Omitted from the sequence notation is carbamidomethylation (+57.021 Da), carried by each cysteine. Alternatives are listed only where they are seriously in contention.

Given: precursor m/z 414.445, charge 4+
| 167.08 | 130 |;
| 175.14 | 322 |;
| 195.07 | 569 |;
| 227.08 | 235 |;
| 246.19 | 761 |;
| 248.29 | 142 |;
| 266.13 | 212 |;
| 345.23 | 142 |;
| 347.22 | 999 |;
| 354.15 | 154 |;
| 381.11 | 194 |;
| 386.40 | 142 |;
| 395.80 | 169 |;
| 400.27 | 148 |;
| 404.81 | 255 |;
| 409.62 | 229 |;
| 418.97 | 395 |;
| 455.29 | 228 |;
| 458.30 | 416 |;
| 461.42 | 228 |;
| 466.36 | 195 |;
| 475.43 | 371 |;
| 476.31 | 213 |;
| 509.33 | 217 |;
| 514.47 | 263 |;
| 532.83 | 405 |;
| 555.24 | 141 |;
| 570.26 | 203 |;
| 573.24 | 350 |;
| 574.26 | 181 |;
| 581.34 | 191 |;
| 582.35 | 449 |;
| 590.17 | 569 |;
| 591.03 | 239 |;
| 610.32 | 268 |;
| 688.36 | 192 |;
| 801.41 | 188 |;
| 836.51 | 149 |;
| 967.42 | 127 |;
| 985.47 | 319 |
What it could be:
* GHADKTPELDDETAR [99%]
PTMs: none; Chemical formula: C67H107N21O28; Matched intensity: 63%; Cleavages seen: 13 of 14; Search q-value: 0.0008; Precursor neutral mass: 1653.751 Da; Order not shown by the fragments: G1-H2
Fragment matches:
y3 347.22
y2 246.19
b11++ 590.17
b2 195.07
b10++ 532.83
b8++ 418.97
b9++ 475.43
y1 175.14
b6 610.32
y9-H2O++ 514.47
b5 509.33
y4 476.31
b3 266.13
b9-H2O++ or y8-NH3++ 466.36
b4 381.11
y6-H2O 688.36
b11-H2O++ 581.34
y7-H2O 801.41
b7++ 354.15
b8 836.51
b7-H2O++ 345.23
a2 167.08

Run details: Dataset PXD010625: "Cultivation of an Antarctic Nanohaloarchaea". The sample: run type: fraction series; organism: Candidatus Nanohaloarchaeum antarcticus with Halorubrum lacusprofundi (enrichment co-culture); material: cells (whole cell protein extract); extract: SDS-PAGE gel slice, in-gel trypsin digest; fraction: gel slice below 52 kDa. The peptides result from digestion with trypsin. Tandem mass spectra were obtained on Orbitrap Fusion Lumos. Low-resolution MS/MS; allow 0.5 m/z on fragment masses.